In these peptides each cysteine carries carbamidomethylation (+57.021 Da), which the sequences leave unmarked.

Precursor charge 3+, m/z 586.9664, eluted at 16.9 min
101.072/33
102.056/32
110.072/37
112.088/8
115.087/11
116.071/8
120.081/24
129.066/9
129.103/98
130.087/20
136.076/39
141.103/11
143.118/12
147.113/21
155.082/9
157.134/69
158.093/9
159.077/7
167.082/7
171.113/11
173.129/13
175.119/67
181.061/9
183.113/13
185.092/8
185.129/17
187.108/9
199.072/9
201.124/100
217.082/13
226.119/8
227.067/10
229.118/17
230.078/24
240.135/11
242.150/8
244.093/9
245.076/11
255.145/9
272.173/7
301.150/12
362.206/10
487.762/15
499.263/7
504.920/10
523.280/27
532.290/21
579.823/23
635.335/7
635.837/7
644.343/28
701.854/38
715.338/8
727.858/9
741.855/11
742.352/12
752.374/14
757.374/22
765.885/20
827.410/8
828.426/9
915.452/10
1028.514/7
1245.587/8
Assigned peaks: 175.119 y1 +R, 487.762 y8^2, 523.280 y9^2 +A, 579.823 y10^2 +L, 644.343 y11^2 +E, 701.854 y12^2 +D, 765.885 y13^2 +Q, 229.118 b2 +DL, 158.093 y1-17, 1028.514 y9-17, 635.335 y11-18^2, 635.837 y11-17^2, 757.374 y13-17^2, 201.124 a2, 242.150 int. LAG, 101.072 Q immonium, 102.056 E immonium, 112.088 R-17 immonium
Proposed sequence: DLQDELAGNSEQRKR
How sure: 0.90
Molecular formula: C70H119N25O28; Calculated mass: 1757.8656 Da; Matched intensity: 39%; Organism: Homo sapiens; Observed mass: 1757.877 Da

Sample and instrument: The sample under study is from Homo sapiens. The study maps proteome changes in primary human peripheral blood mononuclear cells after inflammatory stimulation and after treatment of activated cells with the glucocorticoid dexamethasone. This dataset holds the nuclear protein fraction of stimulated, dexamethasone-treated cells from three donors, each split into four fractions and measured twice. Experimental condition: material: peripheral blood mononuclear cells; treatment: inflammatory stimulation plus dexamethasone; extract: nuclear proteins; method: Q Exactive LC-MS/MS. The enzyme used for digestion was trypsin. The spectra were recorded with HCD fragmentation.